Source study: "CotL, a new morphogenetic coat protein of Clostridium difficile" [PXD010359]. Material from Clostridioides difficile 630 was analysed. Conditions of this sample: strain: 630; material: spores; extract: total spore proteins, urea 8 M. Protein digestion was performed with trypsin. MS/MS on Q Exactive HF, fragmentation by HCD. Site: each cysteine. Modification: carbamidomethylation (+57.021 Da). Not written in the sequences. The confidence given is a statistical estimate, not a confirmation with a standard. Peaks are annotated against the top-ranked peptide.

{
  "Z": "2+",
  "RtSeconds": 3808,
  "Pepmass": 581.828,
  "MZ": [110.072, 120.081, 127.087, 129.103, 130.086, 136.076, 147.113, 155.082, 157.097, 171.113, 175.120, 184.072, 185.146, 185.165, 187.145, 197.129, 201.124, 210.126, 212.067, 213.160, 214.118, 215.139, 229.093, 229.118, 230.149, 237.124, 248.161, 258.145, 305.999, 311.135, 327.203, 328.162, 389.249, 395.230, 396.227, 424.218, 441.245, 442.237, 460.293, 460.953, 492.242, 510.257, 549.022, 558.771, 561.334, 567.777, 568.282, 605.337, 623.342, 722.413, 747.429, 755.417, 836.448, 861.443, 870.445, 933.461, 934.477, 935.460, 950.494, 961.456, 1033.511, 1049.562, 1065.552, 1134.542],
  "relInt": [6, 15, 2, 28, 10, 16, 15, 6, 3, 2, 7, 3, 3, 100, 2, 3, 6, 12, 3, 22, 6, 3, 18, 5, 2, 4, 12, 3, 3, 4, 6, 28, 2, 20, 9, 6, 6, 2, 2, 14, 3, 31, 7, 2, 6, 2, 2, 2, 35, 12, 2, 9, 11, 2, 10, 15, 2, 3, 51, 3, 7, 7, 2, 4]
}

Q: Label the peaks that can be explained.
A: 185.165 -> a2, 950.494 -> y8, 623.342 -> y5, 510.257 -> y4, 328.162 -> internal VNN, 129.103 -> y1-H2O, 213.160 -> b2, 395.230 -> y3, 229.093 -> internal NN, 147.113 -> y1, 120.081 -> imm(F), 248.161 -> y2, 722.413 -> y6, 836.448 -> y7, 130.086 -> y1-NH3, 1049.562 -> y9, 201.124 -> internal ID-CO, 214.118 -> internal VN, 424.218 -> b4-NH3, 327.203 -> b3, 441.245 -> b4, 229.118 -> internal ID, 492.242 -> y4-H2O, 230.149 -> y2-H2O

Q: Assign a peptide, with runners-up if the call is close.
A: LVNNVIDFTK (confidence 0.99)

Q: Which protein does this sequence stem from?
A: histidine kinase (CD630_15790, Q186D3), residues 419 to 428.

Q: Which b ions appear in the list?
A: b2, b3 and b4.

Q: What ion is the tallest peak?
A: Identity of m/z 185.165: a2 - the first 2 residues (LV), charge 1+, minus CO.

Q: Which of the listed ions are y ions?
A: y1, y2, y3, y4, y5, y6, y7, y8 and y9.